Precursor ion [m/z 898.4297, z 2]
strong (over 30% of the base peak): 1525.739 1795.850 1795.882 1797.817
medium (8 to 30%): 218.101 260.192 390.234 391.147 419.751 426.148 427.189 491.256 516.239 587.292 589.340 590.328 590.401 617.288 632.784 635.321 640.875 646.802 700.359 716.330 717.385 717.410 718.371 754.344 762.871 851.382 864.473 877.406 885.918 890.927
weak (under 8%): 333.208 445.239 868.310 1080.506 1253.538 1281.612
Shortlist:
1. VGDPFAEDTFQGAQVSK: 99%
Calculated mass: 1794.8424 Da; Precursor error: +1.3 ppm; Intensity explained: 37%; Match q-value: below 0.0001; Organism: Schizosaccharomyces pombe; Measured neutral mass: 1794.845 Da; Residues whose order the peaks leave open: V1-D3, P4-F5, D8-T9, G12-Q14, V15-K17
Marked peaks: 333.208 [y3] | 589.340 [y6] | 717.385 [y7] | 864.473 [y8] | 762.871 [y14(2+)] | 516.239 [b5] | 587.292 [b6] | 716.330 [b7] | 700.359 [y7-NH3] | 754.344 [y14-NH3(2+)] | 1795.850 [precursor]

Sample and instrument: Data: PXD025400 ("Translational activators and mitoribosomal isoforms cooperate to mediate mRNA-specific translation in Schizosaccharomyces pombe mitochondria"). Organism(s): Schizosaccharomyces pombe 927. Experimental condition: material: mitochondria; extract: anti-cMyc immunoprecipitate. The protease used was trypsin. Instrument used: timsTOF Pro.